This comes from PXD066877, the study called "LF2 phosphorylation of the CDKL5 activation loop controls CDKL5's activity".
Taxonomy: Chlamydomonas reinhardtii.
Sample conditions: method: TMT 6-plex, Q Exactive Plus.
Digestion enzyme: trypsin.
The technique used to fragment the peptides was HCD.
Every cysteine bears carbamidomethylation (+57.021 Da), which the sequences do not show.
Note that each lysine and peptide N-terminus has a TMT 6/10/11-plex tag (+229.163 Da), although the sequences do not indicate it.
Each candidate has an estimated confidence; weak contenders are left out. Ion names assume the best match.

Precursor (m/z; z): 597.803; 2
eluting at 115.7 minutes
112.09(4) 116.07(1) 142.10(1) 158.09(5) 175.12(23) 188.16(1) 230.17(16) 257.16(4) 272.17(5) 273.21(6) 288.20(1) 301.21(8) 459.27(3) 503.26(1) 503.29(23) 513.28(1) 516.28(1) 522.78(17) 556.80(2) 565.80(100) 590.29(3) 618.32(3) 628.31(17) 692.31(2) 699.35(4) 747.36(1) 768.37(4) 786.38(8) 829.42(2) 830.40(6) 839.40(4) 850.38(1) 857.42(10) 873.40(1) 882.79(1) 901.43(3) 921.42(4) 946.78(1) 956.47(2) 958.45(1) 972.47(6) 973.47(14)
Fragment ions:
mz,ion
175.12,y1
503.29,y5
618.32,y6
747.36,y7
301.21,b1
692.31,b4
850.38,b6
921.42,b7
158.09,y1-NH3
257.16,y2-NH3
830.40,y8-CH4SO
513.28,b3-CH4SO
628.31,b4-CH4SO
699.35,b5-CH4SO
786.38,b6-CH4SO
857.42,b7-CH4SO
273.21,a1
565.80,p-CH4SO²⁺
112.09,immonium R-NH3
230.17,cleaved tag
Assignment: AM[Oxidation]EDASAVR [firm]
Modifications: oxidation on M2 | Calculated mass: 1193.5913 Da | Explained intensity: 76% | Bonds covered: 7 of 8 | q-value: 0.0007 | Protein match: Translin-associated factor X-interacting protein 1 N-terminal domain-containing protein (CHLRE_10g441900v5, A0A2K3DAK4) | Species: Chlamydomonas reinhardtii | Residues whose order the peaks leave open: A5-S6